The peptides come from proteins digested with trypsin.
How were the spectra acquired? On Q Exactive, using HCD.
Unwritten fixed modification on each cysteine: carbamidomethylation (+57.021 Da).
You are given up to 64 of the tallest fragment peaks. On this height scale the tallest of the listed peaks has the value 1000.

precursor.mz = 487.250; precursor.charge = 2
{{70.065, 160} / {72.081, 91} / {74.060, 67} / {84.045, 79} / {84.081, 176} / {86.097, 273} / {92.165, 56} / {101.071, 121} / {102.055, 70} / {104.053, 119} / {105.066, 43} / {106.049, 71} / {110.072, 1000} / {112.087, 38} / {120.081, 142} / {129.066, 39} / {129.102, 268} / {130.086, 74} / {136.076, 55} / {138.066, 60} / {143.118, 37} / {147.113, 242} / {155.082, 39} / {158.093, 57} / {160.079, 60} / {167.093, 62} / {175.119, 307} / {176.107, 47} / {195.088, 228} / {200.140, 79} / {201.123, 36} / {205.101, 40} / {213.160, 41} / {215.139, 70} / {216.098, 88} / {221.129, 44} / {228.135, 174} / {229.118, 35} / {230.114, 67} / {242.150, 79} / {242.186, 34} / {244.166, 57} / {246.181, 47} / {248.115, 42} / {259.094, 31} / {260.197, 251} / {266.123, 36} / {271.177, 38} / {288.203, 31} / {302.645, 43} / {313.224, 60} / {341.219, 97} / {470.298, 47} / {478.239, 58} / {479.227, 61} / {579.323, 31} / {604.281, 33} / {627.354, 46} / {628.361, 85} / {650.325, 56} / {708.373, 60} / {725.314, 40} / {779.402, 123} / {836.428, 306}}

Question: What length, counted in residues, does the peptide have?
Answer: Peptide length = 9 residues.

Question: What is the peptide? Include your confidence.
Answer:
  HGAEAVAYR (0.99)

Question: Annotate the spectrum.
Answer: 72.081 (imm V); 84.045 (imm E-H2O); 102.055 (imm E); 110.072 (imm H); 112.087 (imm R-NH3); 136.076 (imm Y); 158.093 (y1-NH3); 167.093 (a2); 175.119 (y1); 195.088 (b2); 242.150 (internal AVA); 248.115 (b3-H2O); 266.123 (b3); 478.239 (precursor-H2O++); 579.323 (y5); 708.373 (y6); 779.402 (y7); 836.428 (y8)

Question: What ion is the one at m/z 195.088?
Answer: m/z 195.088 is due to b2, that is, the first 2 residues (HG), charge 1+.